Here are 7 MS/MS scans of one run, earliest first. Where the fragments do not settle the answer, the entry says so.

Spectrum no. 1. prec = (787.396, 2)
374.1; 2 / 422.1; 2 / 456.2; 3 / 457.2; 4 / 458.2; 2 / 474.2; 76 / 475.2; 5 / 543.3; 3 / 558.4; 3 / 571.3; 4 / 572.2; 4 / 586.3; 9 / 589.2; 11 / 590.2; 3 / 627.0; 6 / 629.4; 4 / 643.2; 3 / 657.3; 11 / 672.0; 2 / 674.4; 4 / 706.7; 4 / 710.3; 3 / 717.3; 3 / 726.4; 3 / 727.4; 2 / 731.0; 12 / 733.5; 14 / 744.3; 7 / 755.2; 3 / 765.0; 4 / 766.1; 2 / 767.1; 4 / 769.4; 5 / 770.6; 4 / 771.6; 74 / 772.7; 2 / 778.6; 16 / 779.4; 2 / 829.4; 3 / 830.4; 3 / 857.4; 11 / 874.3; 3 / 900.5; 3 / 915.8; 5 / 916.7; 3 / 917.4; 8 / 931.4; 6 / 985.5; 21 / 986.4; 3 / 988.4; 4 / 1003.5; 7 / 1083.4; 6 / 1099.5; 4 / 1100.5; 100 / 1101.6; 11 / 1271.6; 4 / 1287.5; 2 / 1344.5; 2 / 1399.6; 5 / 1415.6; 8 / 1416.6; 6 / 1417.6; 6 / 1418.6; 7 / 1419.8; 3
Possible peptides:
* (tmt)-GGNQASLQN(deam)GNAGR (secure, 99%)
Modified residues: a TMT 6/10/11-plex tag on the N-terminus and deamidation on N9
Ion assignments: y_5 = 474.2 | y_6 = 589.2 | y_7 = 717.3 | y_9 = 917.4 | y_10 = 988.4 | y_13 = 1287.5 | b_3 = 458.2 | b_4 = 586.3 | b_5 = 657.3 | b_6 = 744.3 | b_7 = 857.4 | b_8 = 985.5 | b_9 = 1100.5 | b_11 = 1271.6 | b_13 = 1399.6 | y_5-18 = 456.2 | y_5-17 = 457.2 | y_6-18 = 571.3 | y_11-17 = 1099.5 | b_6-18 = 726.4 | b_9-17 = 1083.4 | a_5 = 629.4 | precursor-18^2+ = 778.6 | y_5 iso1 = 475.2 | y_6 iso1 = 590.2 | b_8 iso1 = 986.4 | b_9 iso1 = 1101.6

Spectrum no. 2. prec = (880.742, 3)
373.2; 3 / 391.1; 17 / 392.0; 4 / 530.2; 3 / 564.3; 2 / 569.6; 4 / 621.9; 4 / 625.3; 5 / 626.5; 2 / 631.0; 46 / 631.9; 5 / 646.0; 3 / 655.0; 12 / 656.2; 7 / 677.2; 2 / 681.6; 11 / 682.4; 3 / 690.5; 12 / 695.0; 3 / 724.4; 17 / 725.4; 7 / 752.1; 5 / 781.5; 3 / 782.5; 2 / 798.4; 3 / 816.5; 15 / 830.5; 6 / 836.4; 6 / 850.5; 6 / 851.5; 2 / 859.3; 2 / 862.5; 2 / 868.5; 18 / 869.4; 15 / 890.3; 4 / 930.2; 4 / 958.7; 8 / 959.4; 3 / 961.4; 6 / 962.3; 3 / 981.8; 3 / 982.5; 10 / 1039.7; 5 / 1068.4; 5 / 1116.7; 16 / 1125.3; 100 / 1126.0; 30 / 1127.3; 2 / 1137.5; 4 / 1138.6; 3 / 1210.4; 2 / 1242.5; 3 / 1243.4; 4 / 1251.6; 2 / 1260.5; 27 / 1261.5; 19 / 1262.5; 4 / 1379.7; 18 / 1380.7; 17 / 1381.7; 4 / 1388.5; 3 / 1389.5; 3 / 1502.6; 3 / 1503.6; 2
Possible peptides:
* NYLSM(ox)VGSC(cam)C(cam)TSANPTVC(cam)FVK(tmt) (uncertain, 55%)
* other (uncertain, 45%)
Ion assignments: y_6 = 982.5 | y_18^2+ = 1125.3 | b_5 = 625.3 | b_6 = 724.4 | b_8 = 868.5 | y_18-18^2+ = 1116.7 | b_3-18 = 373.2 | b_3 or b_7^2+ = 391.1 | b_5 iso1 = 626.5 | b_6 iso1 = 725.4

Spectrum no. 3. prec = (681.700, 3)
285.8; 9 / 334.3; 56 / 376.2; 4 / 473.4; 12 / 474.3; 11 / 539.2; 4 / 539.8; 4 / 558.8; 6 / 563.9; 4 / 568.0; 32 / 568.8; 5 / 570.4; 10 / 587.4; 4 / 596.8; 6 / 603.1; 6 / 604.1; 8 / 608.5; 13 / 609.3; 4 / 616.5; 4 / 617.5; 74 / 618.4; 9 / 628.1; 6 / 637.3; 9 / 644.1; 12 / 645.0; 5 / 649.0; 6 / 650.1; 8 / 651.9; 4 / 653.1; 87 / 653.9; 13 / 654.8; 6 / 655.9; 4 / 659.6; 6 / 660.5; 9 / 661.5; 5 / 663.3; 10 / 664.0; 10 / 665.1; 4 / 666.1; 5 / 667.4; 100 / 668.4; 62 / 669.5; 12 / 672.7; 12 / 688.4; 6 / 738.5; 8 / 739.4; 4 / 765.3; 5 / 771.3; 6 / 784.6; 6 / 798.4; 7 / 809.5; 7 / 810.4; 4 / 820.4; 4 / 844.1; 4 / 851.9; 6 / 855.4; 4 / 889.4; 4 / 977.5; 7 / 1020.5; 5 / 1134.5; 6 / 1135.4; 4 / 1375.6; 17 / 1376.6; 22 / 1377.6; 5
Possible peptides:
* (tmt)-SEGTSEQEGVAAPPPK(tmt) selected as M+1 (secure, 99%)
Modified residues: a TMT 6/10/11-plex tag on the N-terminus and a TMT 6/10/11-plex tag on K16
Ion assignments: y_1 = 376.2 | y_2 = 473.4 | y_3 = 570.4 | y_3^2+ = 285.8 | y_4 = 667.4 | y_4^2+ = 334.3 | y_5 = 738.5 | y_6 = 809.5 | b_6 = 820.4 | b_9 = 1134.5 | b_9^2+ = 568.0 | b_10^2+ = 617.5 | b_11^2+ = 653.1 | b_12 = 1375.6 | b_12^2+ = 688.4 | b_9-18^2+ = 558.8 | b_10-18^2+ = 608.5 | a_5 = 663.3 | y_5 iso1 = 739.4 | y_6 iso1 = 810.4 | b_9 iso1 = 1135.4

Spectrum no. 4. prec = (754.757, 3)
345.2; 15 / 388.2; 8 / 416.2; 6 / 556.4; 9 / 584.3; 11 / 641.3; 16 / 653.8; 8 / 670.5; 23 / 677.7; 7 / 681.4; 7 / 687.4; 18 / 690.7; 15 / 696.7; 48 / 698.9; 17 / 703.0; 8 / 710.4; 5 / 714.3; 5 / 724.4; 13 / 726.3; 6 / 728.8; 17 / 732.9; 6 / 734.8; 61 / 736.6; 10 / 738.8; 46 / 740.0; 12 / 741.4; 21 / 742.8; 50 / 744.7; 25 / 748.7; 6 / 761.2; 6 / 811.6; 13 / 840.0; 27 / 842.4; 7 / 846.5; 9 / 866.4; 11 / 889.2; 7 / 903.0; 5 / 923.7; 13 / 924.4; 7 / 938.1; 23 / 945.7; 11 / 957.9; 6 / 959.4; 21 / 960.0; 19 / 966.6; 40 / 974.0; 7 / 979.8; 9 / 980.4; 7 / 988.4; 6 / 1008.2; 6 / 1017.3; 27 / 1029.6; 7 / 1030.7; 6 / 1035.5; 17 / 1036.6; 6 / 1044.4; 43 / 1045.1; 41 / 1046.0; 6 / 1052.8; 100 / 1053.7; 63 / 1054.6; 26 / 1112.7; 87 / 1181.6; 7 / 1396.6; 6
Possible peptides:
* (tmt)-TGPVGPQGPSGK(tmt)P(ox)GPEGLR (favoured, 70%)
* other (outside chance, 30%)
Ion assignments: y_3 = 345.2 | y_7 = 741.4 | y_11^2+ = 670.5 | y_12 = 1396.6 | y_12^2+ = 698.9 | y_14^2+ = 811.6 | y_15^2+ = 840.0 | y_17^2+ = 938.1 | y_18^2+ = 966.6 | b_2 = 388.2 | b_4 = 584.3 | b_5 = 641.3 | b_7 = 866.4 | b_8 = 923.7 | b_14^2+ = 846.5 | b_16^2+ = 959.4 | b_18^2+ = 1044.4 | y_7-17 = 724.4 | b_18-18^2+ = 1035.5 | a_4 = 556.4

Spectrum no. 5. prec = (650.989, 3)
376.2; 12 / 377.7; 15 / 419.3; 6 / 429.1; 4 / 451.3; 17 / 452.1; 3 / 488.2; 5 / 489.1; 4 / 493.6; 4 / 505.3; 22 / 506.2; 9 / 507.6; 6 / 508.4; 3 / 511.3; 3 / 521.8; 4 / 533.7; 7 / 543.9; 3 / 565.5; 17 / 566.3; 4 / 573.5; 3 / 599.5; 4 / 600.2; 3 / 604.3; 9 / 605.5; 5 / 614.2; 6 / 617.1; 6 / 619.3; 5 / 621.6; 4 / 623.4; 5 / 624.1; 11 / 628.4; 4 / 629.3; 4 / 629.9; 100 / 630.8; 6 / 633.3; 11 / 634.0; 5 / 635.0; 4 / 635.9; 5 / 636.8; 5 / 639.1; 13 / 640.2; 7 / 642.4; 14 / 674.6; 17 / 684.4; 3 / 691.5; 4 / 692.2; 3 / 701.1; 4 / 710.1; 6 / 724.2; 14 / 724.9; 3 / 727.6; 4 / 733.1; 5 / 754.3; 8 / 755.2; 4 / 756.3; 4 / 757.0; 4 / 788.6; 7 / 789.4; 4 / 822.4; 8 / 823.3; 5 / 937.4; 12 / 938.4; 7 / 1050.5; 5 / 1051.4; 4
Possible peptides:
* (tmt)-EEEHM(ox)IDW(diox)VEK(tmt) (probable, 90%)
Modified residues: a TMT 6/10/11-plex tag on the N-terminus, oxidation on M5, dioxidation on W8 and a TMT 6/10/11-plex tag on K11
Ion assignments: y_1 = 376.2 | y_2 = 505.3 | y_3 = 604.3 | y_4 = 822.4 | y_5 = 937.4 | y_6 = 1050.5 | b_4 = 754.3 | b_4^2+ = 377.7 | b_5^2+ = 451.3 | b_7^2+ = 565.5 | b_8^2+ = 674.6 | b_9^2+ = 724.2 | y_2 iso1 = 506.2 | y_3 iso1 = 605.5 | b_4 iso1 = 755.2 | y_4 iso1 = 823.3 | y_5 iso1 = 938.4 | y_6 iso1 = 1051.4

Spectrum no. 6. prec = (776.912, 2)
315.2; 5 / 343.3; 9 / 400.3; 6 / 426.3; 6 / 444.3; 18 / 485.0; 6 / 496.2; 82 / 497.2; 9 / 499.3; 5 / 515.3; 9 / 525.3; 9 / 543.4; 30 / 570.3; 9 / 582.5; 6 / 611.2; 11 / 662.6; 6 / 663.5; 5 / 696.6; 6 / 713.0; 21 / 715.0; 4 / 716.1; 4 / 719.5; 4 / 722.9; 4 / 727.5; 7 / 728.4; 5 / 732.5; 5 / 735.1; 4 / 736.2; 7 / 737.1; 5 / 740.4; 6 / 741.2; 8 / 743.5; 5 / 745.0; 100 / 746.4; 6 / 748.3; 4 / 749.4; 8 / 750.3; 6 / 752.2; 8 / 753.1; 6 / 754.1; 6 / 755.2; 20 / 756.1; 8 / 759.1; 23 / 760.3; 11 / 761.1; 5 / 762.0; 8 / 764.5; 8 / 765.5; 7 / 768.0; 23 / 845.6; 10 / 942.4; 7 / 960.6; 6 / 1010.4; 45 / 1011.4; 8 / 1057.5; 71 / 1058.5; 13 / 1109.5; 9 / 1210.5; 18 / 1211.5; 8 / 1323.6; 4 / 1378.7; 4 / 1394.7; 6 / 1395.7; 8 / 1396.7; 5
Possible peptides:
* (tmt)-LTVPSSQN(deam)SSFR (secure, 99%)
Modified residues: a TMT 6/10/11-plex tag on the N-terminus and deamidation on N8
Ion assignments: y_4 = 496.2 | y_5 = 611.2 | y_9 = 1010.4 | y_10 = 1109.5 | y_11 = 1210.5 | b_1 = 343.3 | b_2 = 444.3 | b_3 = 543.4 | b_5 = 727.5 | b_7 = 942.4 | b_8 = 1057.5 | b_11 = 1378.7 | b_2-18 = 426.3 | b_3-18 = 525.3 | a_1 = 315.2 | a_3 = 515.3 | precursor-18^2+ = 768.0 | y_4 iso1 = 497.2 | y_9 iso1 = 1011.4 | b_8 iso1 = 1058.5 | y_11 iso1 = 1211.5

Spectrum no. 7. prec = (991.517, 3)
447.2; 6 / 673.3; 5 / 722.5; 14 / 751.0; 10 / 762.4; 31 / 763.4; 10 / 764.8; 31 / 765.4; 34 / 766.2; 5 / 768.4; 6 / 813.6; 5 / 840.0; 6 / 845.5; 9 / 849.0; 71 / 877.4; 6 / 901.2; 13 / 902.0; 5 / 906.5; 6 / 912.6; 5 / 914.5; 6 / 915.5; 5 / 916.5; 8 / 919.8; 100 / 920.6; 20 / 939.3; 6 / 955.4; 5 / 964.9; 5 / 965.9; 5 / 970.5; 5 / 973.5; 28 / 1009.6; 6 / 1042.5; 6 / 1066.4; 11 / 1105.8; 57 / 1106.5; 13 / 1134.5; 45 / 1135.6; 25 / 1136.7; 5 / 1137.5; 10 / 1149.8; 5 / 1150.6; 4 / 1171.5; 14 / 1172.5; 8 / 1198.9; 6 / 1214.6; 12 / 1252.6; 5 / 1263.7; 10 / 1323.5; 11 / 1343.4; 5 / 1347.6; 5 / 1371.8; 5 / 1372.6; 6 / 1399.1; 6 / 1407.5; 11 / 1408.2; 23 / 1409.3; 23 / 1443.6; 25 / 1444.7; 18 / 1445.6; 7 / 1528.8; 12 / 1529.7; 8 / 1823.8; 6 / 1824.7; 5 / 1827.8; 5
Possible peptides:
* (tmt)-GPC(cam)EGAIQEK(tmt)PPDGSLDGEEAK(tmt) selected as M+1 (secure, 99%)
Modified residues: a TMT 6/10/11-plex tag on the N-terminus, carbamidomethylation on C3, a TMT 6/10/11-plex tag on K10 and a TMT 6/10/11-plex tag on K22
Ion assignments: y_2 = 447.2 | y_5 = 762.4 | y_6 = 877.4 | y_9 = 1134.5 | y_12 = 1443.6 | y_12^2+ = 722.5 | y_13^2+ = 901.2 | y_14^2+ = 965.9 | y_19^2+ = 1214.6 | y_21^2+ = 1343.4 | b_4 = 673.3 | b_7 = 914.5 | b_8 = 1042.5 | b_9 = 1171.5 | b_10 = 1528.8 | b_10^2+ = 765.4 | b_11^2+ = 813.6 | b_13^2+ = 919.8 | b_17^2+ = 1105.8 | y_7-17 = 973.5 | y_5 iso1 = 763.4 | y_9 iso1 = 1135.6 | b_9 iso1 = 1172.5 | y_12 iso1 = 1444.7 | b_10 iso1 = 1529.7

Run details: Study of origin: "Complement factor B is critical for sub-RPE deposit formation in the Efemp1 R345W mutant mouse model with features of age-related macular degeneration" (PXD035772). Material from Mus musculus was analysed. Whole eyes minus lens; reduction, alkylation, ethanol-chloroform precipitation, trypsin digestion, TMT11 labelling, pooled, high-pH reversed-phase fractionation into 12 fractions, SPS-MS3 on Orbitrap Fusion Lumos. Digestion was done with trypsin. Acquisition: CID on Orbitrap Fusion Lumos. Fragments were measured at unit resolution, so match them within 0.5 m/z.